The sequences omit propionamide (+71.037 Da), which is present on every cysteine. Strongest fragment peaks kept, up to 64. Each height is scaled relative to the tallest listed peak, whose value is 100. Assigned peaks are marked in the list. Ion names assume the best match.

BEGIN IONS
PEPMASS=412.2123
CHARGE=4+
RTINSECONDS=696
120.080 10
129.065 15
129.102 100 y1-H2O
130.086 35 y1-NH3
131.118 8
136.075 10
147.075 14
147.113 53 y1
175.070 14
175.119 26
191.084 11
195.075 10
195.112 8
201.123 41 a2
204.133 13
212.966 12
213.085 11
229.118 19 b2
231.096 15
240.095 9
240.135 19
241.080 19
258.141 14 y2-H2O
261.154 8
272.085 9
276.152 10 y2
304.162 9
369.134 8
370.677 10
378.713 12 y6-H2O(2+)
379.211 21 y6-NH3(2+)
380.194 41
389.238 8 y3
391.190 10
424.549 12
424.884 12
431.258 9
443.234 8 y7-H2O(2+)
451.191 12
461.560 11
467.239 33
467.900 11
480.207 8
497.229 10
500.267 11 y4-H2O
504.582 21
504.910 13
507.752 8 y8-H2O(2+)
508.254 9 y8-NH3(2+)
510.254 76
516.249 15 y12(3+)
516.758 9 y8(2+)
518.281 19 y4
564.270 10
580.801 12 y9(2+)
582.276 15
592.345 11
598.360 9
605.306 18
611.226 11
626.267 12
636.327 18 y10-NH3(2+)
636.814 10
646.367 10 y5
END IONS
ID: VEEQKEEQKELEK
Est. probability: 0.99
Modifications: none
Chemical formula: C69H116N18O28
Monoisotopic mass: 1644.8206 Da
Intensity explained: 40%
Residues whose order the peaks leave open: E3-Q4, E6-Q8

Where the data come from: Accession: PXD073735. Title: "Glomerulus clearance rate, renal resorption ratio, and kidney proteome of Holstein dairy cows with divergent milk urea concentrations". The sample analysed here came from Bos taurus. Recorded for this sample: strain: German Holstein; material: kidney cortex and medulla; medium: total mixed ration, 15% crude protein. The proteins underwent trypsin digestion. Instrument used: Q Exactive HF.